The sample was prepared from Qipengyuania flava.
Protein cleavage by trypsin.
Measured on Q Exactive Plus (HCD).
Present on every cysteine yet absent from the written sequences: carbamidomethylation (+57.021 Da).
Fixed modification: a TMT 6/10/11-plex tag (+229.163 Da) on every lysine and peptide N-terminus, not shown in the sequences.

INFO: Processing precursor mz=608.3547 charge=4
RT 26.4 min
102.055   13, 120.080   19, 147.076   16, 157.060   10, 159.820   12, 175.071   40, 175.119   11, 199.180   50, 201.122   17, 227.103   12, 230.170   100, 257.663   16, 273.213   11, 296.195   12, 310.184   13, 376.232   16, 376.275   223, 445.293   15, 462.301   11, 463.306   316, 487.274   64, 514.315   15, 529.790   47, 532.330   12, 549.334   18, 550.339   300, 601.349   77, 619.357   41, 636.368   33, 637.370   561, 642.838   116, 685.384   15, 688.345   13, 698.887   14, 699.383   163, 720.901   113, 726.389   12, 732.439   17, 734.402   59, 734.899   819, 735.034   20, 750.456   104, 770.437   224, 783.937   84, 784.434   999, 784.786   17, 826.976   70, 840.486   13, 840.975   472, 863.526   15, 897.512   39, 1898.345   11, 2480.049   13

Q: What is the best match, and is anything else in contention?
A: AADGSGLTRPELAVLLSSSK
Certainty: 0.99

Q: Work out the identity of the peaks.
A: 102.055 = immonium E | 147.076 = internal SS-28 | 157.060 = internal SS-18 | 175.071 = internal SS | 201.122 = internal LS | 227.103 = internal PE | 230.170 = tag ion | 273.213 = a(1) | 310.184 = y(4)-18(2+) | 376.275 = y(1) | 445.293 = y(2)-18 | 463.306 = y(2) | 487.274 = b(3) | 529.790 = b(9)(2+) | 532.330 = y(3)-18 | 550.339 = y(3) | 619.357 = y(4)-18 | 637.370 = y(4) | 642.838 = b(11)(2+) | 688.345 = b(6) | 699.383 = b(12)(2+) | 726.389 = b(13)-17(2+) | 732.439 = y(5)-18 | 734.899 = b(13)(2+) | 750.456 = y(5) | 784.434 = b(14)(2+) | 840.975 = b(15)(2+) | 897.512 = b(16)(2+)

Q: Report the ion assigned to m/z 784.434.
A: m/z: 784.434 | Ion: b(14)(2+) | Description: the first 14 residues (AADGSGLTRPELAV), charge 2+

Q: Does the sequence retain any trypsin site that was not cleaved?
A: Zero missed sites.

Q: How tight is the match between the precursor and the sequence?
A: Using the theoretical m/z of 608.3547, one obtains an error of +0.1 ppm.